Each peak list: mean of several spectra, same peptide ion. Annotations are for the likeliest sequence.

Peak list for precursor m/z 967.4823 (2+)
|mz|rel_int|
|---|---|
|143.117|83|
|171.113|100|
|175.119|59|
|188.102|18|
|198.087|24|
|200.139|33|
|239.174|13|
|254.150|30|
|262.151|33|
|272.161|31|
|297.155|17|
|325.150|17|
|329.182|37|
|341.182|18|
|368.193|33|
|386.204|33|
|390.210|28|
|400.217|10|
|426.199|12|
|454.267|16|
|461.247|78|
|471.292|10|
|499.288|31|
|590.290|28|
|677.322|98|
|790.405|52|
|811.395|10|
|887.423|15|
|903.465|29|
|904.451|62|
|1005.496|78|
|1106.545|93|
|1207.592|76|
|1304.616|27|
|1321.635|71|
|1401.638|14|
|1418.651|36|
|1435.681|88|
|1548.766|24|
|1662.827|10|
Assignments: 175.119 y_1, 262.151 y_2, 390.210 y_3, 461.247 y_4, 590.290 y_5, 677.322 y_6, 790.405 y_7, 904.451 y_8, 1005.496 y_9, 1106.545 y_10, 1207.592 y_11, 1321.635 y_12, 1435.681 y_13, 1548.766 y_14, 171.113 b_2, 272.161 b_3, 386.204 b_4, 499.288 b_5, 887.423 y_8-NH3, 1304.616 y_12-NH3, 1418.651 y_13-NH3, 254.150 b_3-H2O, 368.193 b_4-H2O, 811.395 b_8-NH3, 143.117 a_2, 471.292 a_5, 329.182 internal TNL
Possible sequences:
1) AVTNLNNTTTNLSEAQSR: firm, 99%
Theoretical neutral mass: 1932.9501 Da
Residues whose order the peaks leave open: A1-V2

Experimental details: The sample was sourced from Escherichia coli. Fragmentation by HCD.